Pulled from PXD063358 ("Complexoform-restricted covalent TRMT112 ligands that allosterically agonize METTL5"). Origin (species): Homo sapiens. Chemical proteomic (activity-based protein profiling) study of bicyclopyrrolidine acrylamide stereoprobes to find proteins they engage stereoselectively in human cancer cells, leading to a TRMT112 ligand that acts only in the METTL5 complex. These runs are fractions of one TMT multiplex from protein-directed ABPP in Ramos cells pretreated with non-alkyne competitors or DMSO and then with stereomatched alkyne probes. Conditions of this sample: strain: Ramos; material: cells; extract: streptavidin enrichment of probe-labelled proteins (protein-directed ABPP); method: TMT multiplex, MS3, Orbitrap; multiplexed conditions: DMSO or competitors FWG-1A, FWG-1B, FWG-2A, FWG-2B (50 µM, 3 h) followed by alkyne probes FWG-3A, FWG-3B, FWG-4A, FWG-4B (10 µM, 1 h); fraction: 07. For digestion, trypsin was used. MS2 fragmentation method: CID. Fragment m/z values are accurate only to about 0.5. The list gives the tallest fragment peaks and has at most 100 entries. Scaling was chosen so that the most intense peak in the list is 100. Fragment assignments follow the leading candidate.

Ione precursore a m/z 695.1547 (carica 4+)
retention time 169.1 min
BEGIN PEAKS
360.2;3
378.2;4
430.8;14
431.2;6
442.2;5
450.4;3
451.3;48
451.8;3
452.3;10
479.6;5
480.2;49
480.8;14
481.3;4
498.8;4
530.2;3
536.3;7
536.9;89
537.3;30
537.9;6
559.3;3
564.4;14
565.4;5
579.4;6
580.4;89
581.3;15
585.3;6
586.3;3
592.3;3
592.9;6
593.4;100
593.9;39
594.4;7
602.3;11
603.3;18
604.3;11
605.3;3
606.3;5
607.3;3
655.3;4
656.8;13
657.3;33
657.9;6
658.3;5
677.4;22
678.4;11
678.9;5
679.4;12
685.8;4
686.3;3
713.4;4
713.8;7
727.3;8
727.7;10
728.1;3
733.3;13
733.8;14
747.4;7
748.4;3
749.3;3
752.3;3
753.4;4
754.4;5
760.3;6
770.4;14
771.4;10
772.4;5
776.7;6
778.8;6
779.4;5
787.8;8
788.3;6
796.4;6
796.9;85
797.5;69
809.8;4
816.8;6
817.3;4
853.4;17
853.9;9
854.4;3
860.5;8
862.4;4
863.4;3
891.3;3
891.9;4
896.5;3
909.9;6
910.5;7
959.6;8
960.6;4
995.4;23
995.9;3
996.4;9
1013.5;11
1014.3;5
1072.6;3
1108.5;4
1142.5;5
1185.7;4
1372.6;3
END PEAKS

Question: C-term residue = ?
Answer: Lysine (K)

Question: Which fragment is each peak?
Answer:
y1 451.3
y2 580.4
y3 679.4
y12(2+) 796.9
y13(2+) 853.4
b4 747.4
b5 860.5
b5(2+) 430.8
b6(2+) 480.2
b7(2+) 536.9
b8 1185.7
b8(2+) 593.4
a3 606.3
y2 iso1 581.3

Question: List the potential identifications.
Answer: (+304.21)-ELSLLVLLPDDGVELSTVEK(+304.21)
How sure: firm, 98%